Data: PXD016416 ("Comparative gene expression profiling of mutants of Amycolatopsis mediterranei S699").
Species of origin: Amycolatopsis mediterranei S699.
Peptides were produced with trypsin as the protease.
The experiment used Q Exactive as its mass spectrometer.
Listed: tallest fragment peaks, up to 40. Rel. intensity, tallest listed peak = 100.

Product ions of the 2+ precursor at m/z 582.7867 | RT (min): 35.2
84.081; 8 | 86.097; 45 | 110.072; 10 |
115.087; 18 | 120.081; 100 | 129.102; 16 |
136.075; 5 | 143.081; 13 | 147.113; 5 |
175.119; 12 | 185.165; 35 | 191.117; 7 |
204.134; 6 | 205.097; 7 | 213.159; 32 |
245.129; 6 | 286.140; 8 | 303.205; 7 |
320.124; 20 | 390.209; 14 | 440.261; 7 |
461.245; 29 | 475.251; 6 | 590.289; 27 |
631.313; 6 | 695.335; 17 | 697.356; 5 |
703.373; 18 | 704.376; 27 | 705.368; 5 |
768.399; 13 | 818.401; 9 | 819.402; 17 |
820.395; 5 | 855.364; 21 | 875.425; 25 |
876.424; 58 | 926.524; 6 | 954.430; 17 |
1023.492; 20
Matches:
#1 AAFGDLEAGGTR (confidence 99%)
PTMs: none | Elemental formula: C49H77N15O18 | Calculated monoisotopic mass: 1163.5571 Da | Mass error: +1.5 ppm | Share of listed intensity explained: 49% | Cleavages seen: 8 of 11 | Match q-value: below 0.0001 | Measured neutral mass: 1163.559 Da | Residues the ladder does not order: G9-T11
Peak annotations:
84.081; 8 "n/a" | 86.097; 45 "imm L/I" | 110.072; 10 "n/a" |
115.087; 18 "a2" | 120.081; 100 "imm F" | 129.102; 16 "n/a" |
136.075; 5 "n/a" | 143.081; 13 "b2" | 147.113; 5 "n/a" |
175.119; 12 "y1" | 185.165; 35 "n/a" | 191.117; 7 "n/a" |
204.134; 6 "n/a" | 205.097; 7 "int FG" | 213.159; 32 "n/a" |
245.129; 6 "n/a" | 286.140; 8 "int GDL" | 303.205; 7 "n/a" |
320.124; 20 "int FGD" | 390.209; 14 "y4" | 440.261; 7 "n/a" |
461.245; 29 "y5" | 475.251; 6 "n/a" | 590.289; 27 "y6" |
631.313; 6 "n/a" | 695.335; 17 "n/a" | 697.356; 5 "n/a" |
703.373; 18 "y7" | 704.376; 27 "n/a" | 705.368; 5 "n/a" |
768.399; 13 "n/a" | 818.401; 9 "y8" | 819.402; 17 "n/a" |
820.395; 5 "n/a" | 855.364; 21 "n/a" | 875.425; 25 "y9" |
876.424; 58 "n/a" | 926.524; 6 "n/a" | 954.430; 17 "n/a" |
1023.492; 20 "n/a"